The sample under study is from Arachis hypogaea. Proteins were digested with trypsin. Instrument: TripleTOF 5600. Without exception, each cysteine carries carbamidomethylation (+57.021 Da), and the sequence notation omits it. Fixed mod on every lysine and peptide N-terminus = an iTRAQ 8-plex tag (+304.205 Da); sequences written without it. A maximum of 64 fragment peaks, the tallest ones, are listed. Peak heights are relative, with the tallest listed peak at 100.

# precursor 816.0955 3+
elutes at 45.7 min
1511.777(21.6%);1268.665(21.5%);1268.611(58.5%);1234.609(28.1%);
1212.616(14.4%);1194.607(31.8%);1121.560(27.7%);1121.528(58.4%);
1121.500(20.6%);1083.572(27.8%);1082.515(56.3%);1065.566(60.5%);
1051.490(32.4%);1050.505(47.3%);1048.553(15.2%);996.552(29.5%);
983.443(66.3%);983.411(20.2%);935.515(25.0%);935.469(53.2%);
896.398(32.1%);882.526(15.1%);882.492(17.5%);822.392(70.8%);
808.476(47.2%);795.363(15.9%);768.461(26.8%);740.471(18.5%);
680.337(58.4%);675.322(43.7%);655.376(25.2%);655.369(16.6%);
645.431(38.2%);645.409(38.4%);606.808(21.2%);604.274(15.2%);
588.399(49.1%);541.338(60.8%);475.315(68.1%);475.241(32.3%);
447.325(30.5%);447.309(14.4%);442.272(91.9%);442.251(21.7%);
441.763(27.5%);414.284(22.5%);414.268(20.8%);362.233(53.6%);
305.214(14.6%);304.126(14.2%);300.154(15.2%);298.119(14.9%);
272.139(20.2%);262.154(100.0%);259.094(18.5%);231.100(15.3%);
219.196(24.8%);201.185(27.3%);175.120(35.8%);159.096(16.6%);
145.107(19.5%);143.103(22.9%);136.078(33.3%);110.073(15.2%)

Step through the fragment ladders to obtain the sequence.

Precursor m/z 816.0955, charge 3+, neutral mass 2445.265 Da.

In the y series, reading runs from the C-terminus and begins at water plus a proton (19.018):
y1 175.120: +156.102 = R
y3 475.241: +300.121 = a gap consistent with H + Y, or N + W
y4 604.274: +129.033 = E
y5 675.322: +71.048 = A
y6 822.392: +147.070 = F
y7 935.469: +113.077 = L/I
y8 1050.505: +115.036 = D
y9 1121.528: +71.023 = A
y10 1234.609: +113.081 = L/I
Final y -> MH+: 1211.66 = an unresolved gap

b ladder, starting at 1.007 for a proton, read from the N-terminus:
b1 442.272: +441.265 = H with the terminal +304.21
b2 541.338: +99.066 = V
b(n) 655.376: +114.038 = a mass that would fit N, or G + G
b(n) 768.461: +113.085 = L/I
b(n) 996.552: +228.091 = a gap consistent with M + P, or N + N
b(n) 1083.572: +87.020 = S
b(n) 1212.616: +129.044 = E
b(n) 1511.777: +299.161 = a gap consistent with L/I + W

Sequence with mass gaps: HV<gap 114.038>L<gap 228.091>SELADLFAE<gap 300.121>R. Mass does not tell L from I, so L stands for either.

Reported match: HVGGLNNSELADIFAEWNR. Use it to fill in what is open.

Gap 114.038 -> GG (114.043)
Gap 228.091 -> NN (228.086)
Gap 300.121 -> WN (300.122)
The peptide's calculated mass is 2445.234 Da.

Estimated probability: 99%
Assigned peaks: 110.073 imm(H); 175.120 y(1); 272.139 y(2)-NH3; 300.154 internal LAD; 305.214 whole tag; 414.284 a(1); 441.763 b(6)++; 442.272 b(1); 475.241 y(3); 541.338 b(2); 604.274 y(4); 606.808 b(9)++; 655.376 b(4); 675.322 y(5); 740.471 a(5); 768.461 b(5); 822.392 y(6); 882.526 b(6); 935.469 y(7); 996.552 b(7); 1050.505 y(8); 1065.566 b(8)-H2O; 1083.572 b(8); 1121.528 y(9); 1194.607 b(9)-H2O; 1212.616 b(9); 1234.609 y(10); 1511.777 b(12)
Apparently also in the isolation window: GILGYTEDDVVSTDFVGDSR (3+), giving 475.315 b(2); 588.399 b(3); 680.337 y(6); 795.363 y(7); 983.443 y(9); 1082.515 y(10)